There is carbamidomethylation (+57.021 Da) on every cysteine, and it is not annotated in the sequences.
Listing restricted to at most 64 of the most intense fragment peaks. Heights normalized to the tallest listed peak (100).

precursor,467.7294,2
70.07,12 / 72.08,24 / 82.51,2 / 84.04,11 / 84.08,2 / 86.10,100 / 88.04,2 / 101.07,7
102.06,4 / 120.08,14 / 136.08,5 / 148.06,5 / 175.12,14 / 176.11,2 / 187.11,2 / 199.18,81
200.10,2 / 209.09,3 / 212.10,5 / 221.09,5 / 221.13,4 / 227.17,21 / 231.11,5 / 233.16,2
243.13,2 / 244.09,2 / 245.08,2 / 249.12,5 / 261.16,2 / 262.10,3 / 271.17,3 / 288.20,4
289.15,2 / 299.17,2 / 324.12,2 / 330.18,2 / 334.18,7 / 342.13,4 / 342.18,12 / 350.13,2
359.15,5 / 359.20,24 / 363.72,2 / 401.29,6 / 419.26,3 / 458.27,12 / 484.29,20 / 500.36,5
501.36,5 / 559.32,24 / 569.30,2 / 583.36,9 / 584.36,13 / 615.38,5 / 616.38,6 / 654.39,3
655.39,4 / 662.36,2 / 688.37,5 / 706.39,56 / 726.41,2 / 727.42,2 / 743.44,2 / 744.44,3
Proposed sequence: YGLIEPNE [0.99]
Mods: none
Calculated monoisotopic mass: 933.4444 Da
Share of listed intensity explained: 27%
Taxon: Bacillus atrophaeus
Order not shown by the fragments: Y1-G2, I4-E5
Fragment annotation: {"148.06": "y1+", "262.10": "y2+", "359.15": "y3+", "221.09": "b2+", "334.18": "b3+", "244.09": "y2-H2O+", "245.08": "y2-NH3+", "342.13": "y3-NH3+", "70.07": "P immonium", "84.04": "E-H2O immonium", "86.10": "L/I immonium", "102.06": "E immonium", "136.08": "Y immonium"}
Looks chimeric with: LIFTVPSR/2 at m/z 466.78, with y1+ 175.12, b2+ 227.17, y3+ 359.20, y4+ 458.27, y5+ 559.32, y6+ 706.39

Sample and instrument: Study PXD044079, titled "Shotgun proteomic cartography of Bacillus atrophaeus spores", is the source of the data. Sample origin: Bacillus atrophaeus ATCC 9372. The sample: strain: ATCC 9372; material: spores; extract: SDS-PAGE single band, trypsin digest. The peptides result from digestion with trypsin. Acquisition instrument: Q Exactive HF.